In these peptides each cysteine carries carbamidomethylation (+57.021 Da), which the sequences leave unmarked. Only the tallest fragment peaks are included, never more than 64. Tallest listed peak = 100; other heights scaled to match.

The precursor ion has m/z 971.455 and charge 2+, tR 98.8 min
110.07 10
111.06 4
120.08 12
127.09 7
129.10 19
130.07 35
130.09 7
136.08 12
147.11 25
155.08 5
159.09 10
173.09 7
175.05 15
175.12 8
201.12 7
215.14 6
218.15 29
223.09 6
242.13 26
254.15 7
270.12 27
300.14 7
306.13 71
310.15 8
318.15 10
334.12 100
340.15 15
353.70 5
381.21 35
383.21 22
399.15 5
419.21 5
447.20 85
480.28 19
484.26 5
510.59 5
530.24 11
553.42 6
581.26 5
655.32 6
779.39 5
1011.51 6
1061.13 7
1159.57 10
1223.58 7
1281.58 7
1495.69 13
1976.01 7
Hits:
#1 M(+15.99)WITNGPDADVM(+15.99)VVYAK, 99%
Elemental formula: C86H132N20O27S2
Calculated monoisotopic mass: 1940.9012 Da
Share of listed intensity explained: 70%
Backbone bonds with an ion: 8 of 16
Observed mass: 1940.895 Da
Residues the ladder does not order: M1-W2, T4-G6, P7-D8, A9-V13
Labelled peaks:
110.07 10 ?
111.06 4 ?
120.08 12 ?
127.09 7 GP-CO internal
129.10 19 y1-H2O
130.07 35 ?
130.09 7 y1-NH3
136.08 12 imm Y
147.11 25 y1
155.08 5 GP internal
159.09 10 imm W
173.09 7 ?
175.05 15 ?
175.12 8 ?
201.12 7 y2-NH3
215.14 6 IT internal
218.15 29 y2
223.09 6 ?
242.13 26 ?
254.15 7 ?
270.12 27 b2-CH4SO
300.14 7 ?
306.13 71 a2
310.15 8 ?
318.15 10 ?
334.12 100 b2
340.15 15 ?
353.70 5 ?
381.21 35 y3
383.21 22 b3-CH4SO
399.15 5 PDAD internal
419.21 5 a3
447.20 85 b3
480.28 19 y4
484.26 5 ?
510.59 5 ?
530.24 11 b4-H2O
553.42 6 ?
581.26 5 ?
655.32 6 b6-CH4SO
779.39 5 ?
1011.51 6 y9
1061.13 7 ?
1159.57 10 ?
1223.58 7 y11
1281.58 7 ?
1495.69 13 y14
1976.01 7 ?

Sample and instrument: Proteins were digested with trypsin. Peptides were fragmented with HCD and the spectra were recorded on Q Exactive.